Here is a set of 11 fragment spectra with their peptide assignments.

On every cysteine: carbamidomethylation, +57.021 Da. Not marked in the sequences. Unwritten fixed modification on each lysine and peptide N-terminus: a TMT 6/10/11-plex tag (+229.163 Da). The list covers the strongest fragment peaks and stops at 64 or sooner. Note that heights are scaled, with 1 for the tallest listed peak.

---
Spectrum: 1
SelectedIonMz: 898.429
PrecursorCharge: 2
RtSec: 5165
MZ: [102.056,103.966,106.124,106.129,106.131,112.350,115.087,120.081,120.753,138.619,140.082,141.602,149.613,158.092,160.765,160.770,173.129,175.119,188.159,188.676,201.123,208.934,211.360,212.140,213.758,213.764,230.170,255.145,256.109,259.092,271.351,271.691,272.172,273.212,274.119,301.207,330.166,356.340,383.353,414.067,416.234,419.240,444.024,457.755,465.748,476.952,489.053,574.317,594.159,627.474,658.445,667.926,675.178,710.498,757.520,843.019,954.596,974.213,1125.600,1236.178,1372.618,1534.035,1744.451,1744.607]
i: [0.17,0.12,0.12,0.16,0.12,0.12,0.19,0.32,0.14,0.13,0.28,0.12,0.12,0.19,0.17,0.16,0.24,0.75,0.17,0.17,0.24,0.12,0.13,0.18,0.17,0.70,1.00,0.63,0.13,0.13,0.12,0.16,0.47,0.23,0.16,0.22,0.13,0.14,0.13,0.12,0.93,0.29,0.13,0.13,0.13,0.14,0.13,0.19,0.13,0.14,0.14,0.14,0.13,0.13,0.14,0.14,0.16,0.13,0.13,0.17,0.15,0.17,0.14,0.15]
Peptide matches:
- ADWASIEEMDFPR (fairly high, 90%)
Mods: only the fixed ones
Calculated monoisotopic mass: 1794.8450 Da
Backbone bonds with an ion: 5 of 12
From protein: Eukaryotic translation initiation factor 3 subunit D-1 (eIF3d1, Q9VCK0)
Interpreted peaks: 102.056 (E immonium); 120.081 (F immonium); 158.092 (y1-NH3); 175.119 (y1); 230.170 (cleaved tag); 255.145 (y2-NH3); 272.172 (y2); 273.212 (a1); 301.207 (b1); 330.166 (SIE internal); 416.234 (b2); 419.240 (y3); 574.317 (a3)

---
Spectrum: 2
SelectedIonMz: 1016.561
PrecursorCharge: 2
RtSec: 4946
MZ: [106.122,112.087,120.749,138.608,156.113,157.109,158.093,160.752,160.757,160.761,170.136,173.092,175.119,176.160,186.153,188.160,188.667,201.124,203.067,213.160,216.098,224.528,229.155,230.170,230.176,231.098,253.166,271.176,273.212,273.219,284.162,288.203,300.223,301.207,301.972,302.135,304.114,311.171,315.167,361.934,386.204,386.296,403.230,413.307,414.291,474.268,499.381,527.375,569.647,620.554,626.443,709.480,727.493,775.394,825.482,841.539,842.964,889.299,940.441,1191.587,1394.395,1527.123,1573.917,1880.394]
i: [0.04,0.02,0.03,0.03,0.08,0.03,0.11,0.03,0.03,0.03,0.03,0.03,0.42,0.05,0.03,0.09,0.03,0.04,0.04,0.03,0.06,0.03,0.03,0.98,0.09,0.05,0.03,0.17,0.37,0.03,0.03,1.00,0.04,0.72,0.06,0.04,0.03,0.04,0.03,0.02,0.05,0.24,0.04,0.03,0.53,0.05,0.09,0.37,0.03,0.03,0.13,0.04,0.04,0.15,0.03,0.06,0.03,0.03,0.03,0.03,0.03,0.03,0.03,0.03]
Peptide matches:
- AILVTNLTSDATEADLR (high, 99%)
Mods: only the fixed ones
Calculated monoisotopic mass: 2031.1051 Da
Backbone bonds with an ion: 11 of 16
From protein: DNA-binding protein modulo (mod, P13469)
Interpreted peaks: 112.087 (R-NH3 immonium); 157.109 (y1-H2O); 158.093 (y1-NH3); 173.092 (AT internal); 175.119 (y1); 201.124 (VT internal); 203.067 (SD internal); 213.160 (LV internal); 216.098 (TN internal); 230.170 (cleaved tag); 231.098 (TE internal); 271.176 (y2-NH3); 273.212 (a1); 288.203 (y2); 301.207 (b1); 302.135 (ATE internal); 304.114 (TSD internal); 315.167 (VTN internal); 386.204 (y3-NH3); 386.296 (a2); 403.230 (y3); 414.291 (b2); 474.268 (y4); 499.381 (a3); 527.375 (b3); 626.443 (b4); 709.480 (b5-H2O); 727.493 (b5); 775.394 (y7); 841.539 (b6); 1191.587 (y11)

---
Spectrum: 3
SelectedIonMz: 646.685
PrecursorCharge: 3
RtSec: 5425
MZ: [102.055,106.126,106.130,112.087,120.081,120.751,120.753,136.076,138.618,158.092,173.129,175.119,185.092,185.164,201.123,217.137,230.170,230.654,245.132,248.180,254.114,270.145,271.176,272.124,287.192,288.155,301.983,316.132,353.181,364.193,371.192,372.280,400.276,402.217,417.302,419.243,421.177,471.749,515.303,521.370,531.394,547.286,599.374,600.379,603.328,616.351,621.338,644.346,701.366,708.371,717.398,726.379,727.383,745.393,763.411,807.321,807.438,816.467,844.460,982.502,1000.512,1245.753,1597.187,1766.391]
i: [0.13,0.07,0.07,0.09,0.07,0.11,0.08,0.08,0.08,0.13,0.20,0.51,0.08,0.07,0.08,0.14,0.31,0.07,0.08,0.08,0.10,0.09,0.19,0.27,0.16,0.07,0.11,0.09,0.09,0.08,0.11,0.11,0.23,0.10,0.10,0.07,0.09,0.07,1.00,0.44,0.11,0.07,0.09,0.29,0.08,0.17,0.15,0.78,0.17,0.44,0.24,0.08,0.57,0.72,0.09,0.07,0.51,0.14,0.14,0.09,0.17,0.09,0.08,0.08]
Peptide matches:
- GIDETVSSIVSTTMIR (high, 99%)
Mods: only the fixed ones
Calculated monoisotopic mass: 1937.0342 Da
Backbone bonds with an ion: 11 of 15
Interpreted peaks: 102.055 (E immonium); 112.087 (R-NH3 immonium); 158.092 (y1-NH3); 173.129 (TV-CO internal); 175.119 (y1); 201.123 (TV internal); 217.137 (MI-CO internal); 230.170 (cleaved tag); 245.132 (MI internal); 270.145 (TVS-H2O internal); 271.176 (y2-NH3); 287.192 (b1); 288.155 (TVS internal); 372.280 (a2); 400.276 (b2); 402.217 (y3-NH3); 419.243 (y3); 421.177 (STTM internal); 515.303 (b3); 603.328 (y5-H2O); 616.351 (a4); 621.338 (y5); 644.346 (b4); 708.371 (y6); 717.398 (a5); 727.383 (b5-H2O); 745.393 (b5); 807.438 (y7); 816.467 (a6); 844.460 (b6); 1000.512 (b8-H2O)

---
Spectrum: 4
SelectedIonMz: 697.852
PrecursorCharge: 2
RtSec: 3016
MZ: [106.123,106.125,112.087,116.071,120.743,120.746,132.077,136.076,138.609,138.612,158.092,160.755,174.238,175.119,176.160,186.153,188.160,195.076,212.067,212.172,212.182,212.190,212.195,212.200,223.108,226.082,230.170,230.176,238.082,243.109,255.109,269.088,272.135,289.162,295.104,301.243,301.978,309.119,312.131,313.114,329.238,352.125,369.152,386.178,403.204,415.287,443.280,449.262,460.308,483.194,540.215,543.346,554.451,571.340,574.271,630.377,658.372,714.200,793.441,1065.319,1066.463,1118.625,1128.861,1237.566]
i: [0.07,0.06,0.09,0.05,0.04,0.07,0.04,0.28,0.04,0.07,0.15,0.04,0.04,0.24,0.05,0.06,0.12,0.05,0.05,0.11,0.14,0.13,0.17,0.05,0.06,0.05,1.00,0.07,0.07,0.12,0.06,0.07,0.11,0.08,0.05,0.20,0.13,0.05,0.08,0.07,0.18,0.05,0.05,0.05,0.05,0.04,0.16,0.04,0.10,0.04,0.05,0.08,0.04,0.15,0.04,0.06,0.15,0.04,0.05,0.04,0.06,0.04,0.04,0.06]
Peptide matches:
- VNQSYGNNNR (high, 99%)
Mods: only the fixed ones
Calculated monoisotopic mass: 1393.6901 Da
Backbone bonds with an ion: 8 of 9
From protein: Apoptosis inhibitor 5 homolog (cass, Q9V431)
Interpreted peaks: 112.087 (R-NH3 immonium); 136.076 (Y immonium); 158.092 (y1-NH3); 175.119 (y1); 230.170 (cleaved tag); 272.135 (y2-NH3); 289.162 (y2); 301.243 (a1); 329.238 (b1); 386.178 (y3-NH3); 403.204 (y3); 415.287 (a2); 443.280 (b2); 543.346 (a3); 571.340 (b3); 574.271 (y5); 630.377 (a4); 658.372 (b4); 1066.463 (y9)

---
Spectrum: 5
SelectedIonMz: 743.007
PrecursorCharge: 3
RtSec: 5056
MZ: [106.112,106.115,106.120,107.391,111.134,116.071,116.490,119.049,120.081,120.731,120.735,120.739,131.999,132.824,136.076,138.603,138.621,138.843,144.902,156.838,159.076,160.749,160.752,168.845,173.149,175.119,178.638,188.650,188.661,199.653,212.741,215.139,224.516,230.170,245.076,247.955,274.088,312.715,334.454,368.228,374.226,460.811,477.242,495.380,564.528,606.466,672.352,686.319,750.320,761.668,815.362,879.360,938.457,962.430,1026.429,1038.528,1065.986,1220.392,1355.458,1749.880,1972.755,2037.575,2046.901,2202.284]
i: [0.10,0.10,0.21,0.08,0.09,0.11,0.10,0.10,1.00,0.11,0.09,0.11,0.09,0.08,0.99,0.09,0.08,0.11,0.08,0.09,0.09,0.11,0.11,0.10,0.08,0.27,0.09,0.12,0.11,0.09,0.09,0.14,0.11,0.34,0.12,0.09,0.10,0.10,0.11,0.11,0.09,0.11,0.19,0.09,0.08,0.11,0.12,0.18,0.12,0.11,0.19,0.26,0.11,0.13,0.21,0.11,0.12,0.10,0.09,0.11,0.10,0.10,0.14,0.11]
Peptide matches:
- M[Oxidation]EEDEFYAIETFGSTGR (fairly high, 90%)
Mods: oxidation on M1
Calculated monoisotopic mass: 2225.9990 Da
Backbone bonds with an ion: 6 of 16
From protein: Methionine aminopeptidase 2 (und, O61540)
Interpreted peaks: 120.081 (F immonium); 136.076 (Y immonium); 175.119 (y1); 230.170 (cleaved tag); 477.242 (y5); 686.319 (b4-CH4SO); 750.320 (b4); 815.362 (b5-CH4SO); 879.360 (b5); 962.430 (b6-CH4SO); 1026.429 (b6); 1038.528 (y10)

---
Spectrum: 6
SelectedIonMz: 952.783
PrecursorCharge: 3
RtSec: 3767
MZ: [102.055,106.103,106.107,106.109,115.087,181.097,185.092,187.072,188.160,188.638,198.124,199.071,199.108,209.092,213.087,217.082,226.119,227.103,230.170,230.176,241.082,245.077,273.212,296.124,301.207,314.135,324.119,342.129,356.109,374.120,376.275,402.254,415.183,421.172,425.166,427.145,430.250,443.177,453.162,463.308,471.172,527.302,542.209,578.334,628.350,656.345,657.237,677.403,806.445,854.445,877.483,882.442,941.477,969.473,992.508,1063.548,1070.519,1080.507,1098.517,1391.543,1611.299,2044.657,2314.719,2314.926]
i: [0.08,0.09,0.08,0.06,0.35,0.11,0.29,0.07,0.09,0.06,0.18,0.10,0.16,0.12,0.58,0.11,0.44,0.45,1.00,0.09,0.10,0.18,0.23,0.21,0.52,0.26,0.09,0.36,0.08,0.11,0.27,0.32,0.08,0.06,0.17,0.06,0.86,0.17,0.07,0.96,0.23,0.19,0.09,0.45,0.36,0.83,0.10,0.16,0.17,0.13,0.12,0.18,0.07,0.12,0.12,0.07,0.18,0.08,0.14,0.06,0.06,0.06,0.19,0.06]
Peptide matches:
- AEPEPESEPQPDEEADAEVDSK (high, 99%)
Mods: only the fixed ones
Calculated monoisotopic mass: 2855.3238 Da
Backbone bonds with an ion: 15 of 21
Interpreted peaks: 102.055 (E immonium); 185.092 (PD-CO internal); 187.072 (AD internal); 198.124 (PQ-CO internal); 199.071 (ES-H2O internal); 199.108 (EP-CO internal); 209.092 (EP-H2O internal); 213.087 (PD internal); 217.082 (ES internal); 226.119 (PQ internal); 227.103 (EP internal); 230.170 (cleaved tag); 245.077 (DE internal); 273.212 (a1); 296.124 (PES-H2O internal); 301.207 (b1); 314.135 (PES internal); 324.119 (PDE-H2O internal); 342.129 (PDE internal); 356.109 (DEE-H2O internal); 374.120 (DEE internal); 376.275 (y1); 402.254 (a2); 415.183 (DAEV internal); 430.250 (b2); 443.177 (EPES internal); 463.308 (y2); 471.172 (PDEE internal); 527.302 (b3); 542.209 (PDEEA internal); 578.334 (y3); 628.350 (a4); 656.345 (b4); 657.237 (PDEEAD internal); 677.403 (y4); 806.445 (y5); 854.445 (a6); 877.483 (y6); 882.442 (b6); 941.477 (a7); 969.473 (b7); 992.508 (y7); 1063.548 (y8); 1070.519 (a8); 1080.507 (b8-H2O); 1098.517 (b8)

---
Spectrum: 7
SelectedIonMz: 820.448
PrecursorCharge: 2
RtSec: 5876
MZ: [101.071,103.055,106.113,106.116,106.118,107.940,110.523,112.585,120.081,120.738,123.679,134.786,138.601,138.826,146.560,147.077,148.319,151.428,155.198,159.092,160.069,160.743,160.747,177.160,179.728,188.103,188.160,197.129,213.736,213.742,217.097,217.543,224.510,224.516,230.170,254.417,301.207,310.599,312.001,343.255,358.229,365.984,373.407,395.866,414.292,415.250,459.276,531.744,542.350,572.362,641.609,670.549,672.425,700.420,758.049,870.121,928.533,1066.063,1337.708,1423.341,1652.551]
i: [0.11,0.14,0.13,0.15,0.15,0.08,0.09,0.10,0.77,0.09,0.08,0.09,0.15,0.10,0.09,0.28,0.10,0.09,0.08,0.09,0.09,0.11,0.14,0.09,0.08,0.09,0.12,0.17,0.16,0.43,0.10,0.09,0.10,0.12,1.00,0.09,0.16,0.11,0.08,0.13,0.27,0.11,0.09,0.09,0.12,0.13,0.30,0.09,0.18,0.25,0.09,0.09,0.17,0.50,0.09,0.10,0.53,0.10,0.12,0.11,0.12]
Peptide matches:
- QTLQIDFFSALQ (high, 99%)
Mods: only the fixed ones
Calculated monoisotopic mass: 1638.8820 Da
Backbone bonds with an ion: 6 of 11
From protein: Nucleolar complex protein 3 (Noc3, Q9VI82)
Interpreted peaks: 101.071 (Q immonium); 120.081 (F immonium); 147.077 (y1); 230.170 (cleaved tag); 358.229 (b1); 459.276 (b2); 572.362 (b3); 672.425 (a4); 700.420 (b4); 928.533 (b6)

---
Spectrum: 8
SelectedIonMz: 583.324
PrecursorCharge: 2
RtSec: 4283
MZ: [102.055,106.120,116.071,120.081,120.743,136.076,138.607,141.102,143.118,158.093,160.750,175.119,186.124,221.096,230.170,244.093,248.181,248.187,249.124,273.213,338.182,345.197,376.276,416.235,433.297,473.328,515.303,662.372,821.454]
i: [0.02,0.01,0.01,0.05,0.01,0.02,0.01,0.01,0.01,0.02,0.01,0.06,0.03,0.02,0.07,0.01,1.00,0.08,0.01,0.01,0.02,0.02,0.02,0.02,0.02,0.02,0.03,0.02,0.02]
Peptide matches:
- DAVFLSER (fairly high, 90%)
Mods: only the fixed ones
Calculated monoisotopic mass: 1164.6342 Da
Backbone bonds with an ion: 5 of 7
From protein: Cell division cycle protein 27 homolog (Cdc27, Q9VS37)
Interpreted peaks: 102.055 (E immonium); 120.081 (F immonium); 158.093 (y1-NH3); 175.119 (y1); 230.170 (cleaved tag); 345.197 (b1); 416.235 (b2); 515.303 (b3); 662.372 (b4); 821.454 (y7)

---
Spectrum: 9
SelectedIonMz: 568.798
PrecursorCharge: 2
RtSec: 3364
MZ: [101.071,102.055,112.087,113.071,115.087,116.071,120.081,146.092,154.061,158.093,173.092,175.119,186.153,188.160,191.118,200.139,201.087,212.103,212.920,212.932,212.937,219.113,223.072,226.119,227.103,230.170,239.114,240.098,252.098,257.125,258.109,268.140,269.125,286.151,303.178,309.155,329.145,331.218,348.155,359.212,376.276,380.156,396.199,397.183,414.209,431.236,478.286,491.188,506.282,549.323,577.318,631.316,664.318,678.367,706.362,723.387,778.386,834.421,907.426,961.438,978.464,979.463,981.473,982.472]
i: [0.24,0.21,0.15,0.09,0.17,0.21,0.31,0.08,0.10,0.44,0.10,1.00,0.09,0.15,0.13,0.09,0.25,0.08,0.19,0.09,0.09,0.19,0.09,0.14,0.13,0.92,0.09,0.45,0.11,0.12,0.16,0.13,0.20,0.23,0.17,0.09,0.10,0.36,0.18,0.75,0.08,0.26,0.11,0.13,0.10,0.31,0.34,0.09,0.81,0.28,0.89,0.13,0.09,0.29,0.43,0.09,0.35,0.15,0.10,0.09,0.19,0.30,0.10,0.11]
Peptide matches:
- EFAEQQR (high, 99%)
Mods: only the fixed ones
Calculated monoisotopic mass: 1135.5825 Da
Backbone bonds with an ion: 6 of 6
From protein: Centrosome-associated zinc finger protein Cp190 (Cp190, Q24478)
Interpreted peaks: 101.071 (Q immonium); 102.055 (E immonium); 112.087 (R-NH3 immonium); 120.081 (F immonium); 158.093 (y1-NH3); 173.092 (AE-CO internal); 175.119 (y1); 191.118 (FA-CO internal); 201.087 (AE internal); 219.113 (FA internal); 230.170 (cleaved tag); 240.098 (EQ-H2O internal); 257.125 (QQ internal); 258.109 (EQ internal); 286.151 (y2-NH3); 303.178 (y2); 329.145 (AEQ internal); 331.218 (a1); 348.155 (FAE internal); 359.212 (b1); 414.209 (y3-NH3); 431.236 (y3); 478.286 (a2); 506.282 (b2); 549.323 (a3); 577.318 (b3); 631.316 (y5); 678.367 (a4); 706.362 (b4); 778.386 (y6); 834.421 (b5)

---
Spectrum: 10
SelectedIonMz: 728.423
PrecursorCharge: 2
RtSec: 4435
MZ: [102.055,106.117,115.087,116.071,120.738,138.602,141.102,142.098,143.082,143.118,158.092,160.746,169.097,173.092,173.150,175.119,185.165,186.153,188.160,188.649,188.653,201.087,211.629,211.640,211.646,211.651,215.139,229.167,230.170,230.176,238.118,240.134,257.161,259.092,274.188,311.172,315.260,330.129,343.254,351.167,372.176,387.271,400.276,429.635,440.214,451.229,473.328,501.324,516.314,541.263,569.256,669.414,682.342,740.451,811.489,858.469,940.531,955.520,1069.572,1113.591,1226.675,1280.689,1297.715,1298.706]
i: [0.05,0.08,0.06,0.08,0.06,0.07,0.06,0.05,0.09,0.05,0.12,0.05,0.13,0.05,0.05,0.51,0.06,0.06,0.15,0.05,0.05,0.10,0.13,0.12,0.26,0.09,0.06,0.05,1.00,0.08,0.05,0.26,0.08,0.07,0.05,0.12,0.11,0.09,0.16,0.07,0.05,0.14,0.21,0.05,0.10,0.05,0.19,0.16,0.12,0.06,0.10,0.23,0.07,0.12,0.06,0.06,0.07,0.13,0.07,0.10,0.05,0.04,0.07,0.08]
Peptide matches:
- LGTPAAAEELVR (high, 99%)
Mods: only the fixed ones
Calculated monoisotopic mass: 1454.8296 Da
Backbone bonds with an ion: 11 of 11
From protein: La-related protein 7 (La2, Q7KJ96)
Interpreted peaks: 102.055 (E immonium); 158.092 (y1-NH3); 175.119 (y1); 230.170 (cleaved tag); 240.134 (PAA internal); 257.161 (y2-NH3); 274.188 (y2); 311.172 (PAAA internal); 315.260 (a1); 330.129 (AEE internal); 343.254 (b1); 372.176 (EEL internal); 387.271 (y3); 400.276 (b2); 440.214 (PAAAE internal); 473.328 (a3); 501.324 (b3); 516.314 (y4); 569.256 (PAAAEE internal); 669.414 (b5); 740.451 (b6); 811.489 (b7); 858.469 (y8); 940.531 (b8); 955.520 (y9); 1069.572 (b9); 1113.591 (y11)

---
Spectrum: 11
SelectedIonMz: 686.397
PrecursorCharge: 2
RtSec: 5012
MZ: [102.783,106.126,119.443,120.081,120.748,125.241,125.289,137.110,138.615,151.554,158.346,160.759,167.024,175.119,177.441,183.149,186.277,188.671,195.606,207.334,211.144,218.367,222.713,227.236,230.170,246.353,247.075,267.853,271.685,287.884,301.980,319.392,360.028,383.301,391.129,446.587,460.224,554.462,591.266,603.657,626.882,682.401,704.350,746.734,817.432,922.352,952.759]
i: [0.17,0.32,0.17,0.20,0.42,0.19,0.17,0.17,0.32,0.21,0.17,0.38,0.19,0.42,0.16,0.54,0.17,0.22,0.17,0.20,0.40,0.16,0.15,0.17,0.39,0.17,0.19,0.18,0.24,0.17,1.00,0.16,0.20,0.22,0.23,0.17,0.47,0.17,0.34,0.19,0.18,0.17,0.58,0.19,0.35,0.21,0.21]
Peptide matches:
- DDMLLAPIVR (high, 98%)
Mods: only the fixed ones
Calculated monoisotopic mass: 1370.7795 Da
Backbone bonds with an ion: 5 of 9
Interpreted peaks: 175.119 (y1); 230.170 (cleaved tag); 460.224 (b2); 591.266 (b3); 704.350 (b4); 817.432 (b5)

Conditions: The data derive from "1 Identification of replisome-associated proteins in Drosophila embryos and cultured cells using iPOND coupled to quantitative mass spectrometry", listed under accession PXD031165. The sample was sourced from Drosophila melanogaster. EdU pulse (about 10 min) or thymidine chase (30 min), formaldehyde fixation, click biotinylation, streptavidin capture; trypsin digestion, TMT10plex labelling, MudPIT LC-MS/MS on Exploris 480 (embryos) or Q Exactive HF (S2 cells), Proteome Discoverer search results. The sample: material: whole embryos; time: 3-5 h after egg laying (post-MZT); extract: iPOND streptavidin pull-down of EdU-labelled nascent chromatin; multiplexed conditions: EdU pulse and thymidine chase replicates. Protein digestion was performed with trypsin. These are HCD spectra.